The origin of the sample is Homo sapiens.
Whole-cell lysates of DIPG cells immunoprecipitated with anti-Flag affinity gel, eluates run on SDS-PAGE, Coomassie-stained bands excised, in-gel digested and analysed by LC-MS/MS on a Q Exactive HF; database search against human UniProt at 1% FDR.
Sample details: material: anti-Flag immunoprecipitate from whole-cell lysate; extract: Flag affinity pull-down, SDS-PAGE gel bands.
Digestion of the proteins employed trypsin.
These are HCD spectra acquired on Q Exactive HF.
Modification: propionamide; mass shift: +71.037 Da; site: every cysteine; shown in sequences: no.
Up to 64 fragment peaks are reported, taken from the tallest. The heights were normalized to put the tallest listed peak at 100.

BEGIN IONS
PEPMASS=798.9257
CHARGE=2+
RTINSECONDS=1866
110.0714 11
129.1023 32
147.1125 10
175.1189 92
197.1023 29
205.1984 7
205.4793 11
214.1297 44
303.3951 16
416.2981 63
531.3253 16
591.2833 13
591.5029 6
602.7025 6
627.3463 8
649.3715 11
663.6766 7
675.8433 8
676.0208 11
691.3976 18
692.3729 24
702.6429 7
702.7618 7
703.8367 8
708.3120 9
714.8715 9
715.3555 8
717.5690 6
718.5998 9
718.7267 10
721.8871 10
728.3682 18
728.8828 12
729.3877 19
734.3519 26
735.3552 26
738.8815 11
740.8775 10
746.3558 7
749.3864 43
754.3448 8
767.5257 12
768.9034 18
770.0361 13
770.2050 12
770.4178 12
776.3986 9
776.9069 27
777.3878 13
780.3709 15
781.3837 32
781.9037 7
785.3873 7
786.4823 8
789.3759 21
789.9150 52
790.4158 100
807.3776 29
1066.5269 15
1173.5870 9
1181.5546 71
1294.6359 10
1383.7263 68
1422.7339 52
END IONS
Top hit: GRPISHSTTEDLKR
ID confidence: high
Modified residues: none | Molecular formula: C66H113N23O23 | Mass error: -0.7 ppm | Share of listed intensity explained: 50% | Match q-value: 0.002 | Protein match: ESF1 homolog (ESF1, Q9H501) | Protein's organism: Homo sapiens | Observed mass: 1595.837 Da
Ions assigned: imm. H (110.0714); y1 (175.1189); b2-NH3 (197.1023); b2 (214.1297); y3 (416.2981); y4 (531.3253); b11^2 (591.2833); y13^2 (770.4178); precursor-H2O^2 (789.9150); precursor-NH3^2 (790.4158); b10 (1066.5269); y10 (1173.5870); b11 (1181.5546); b12 (1294.6359); y12 (1383.7263); b13 (1422.7339)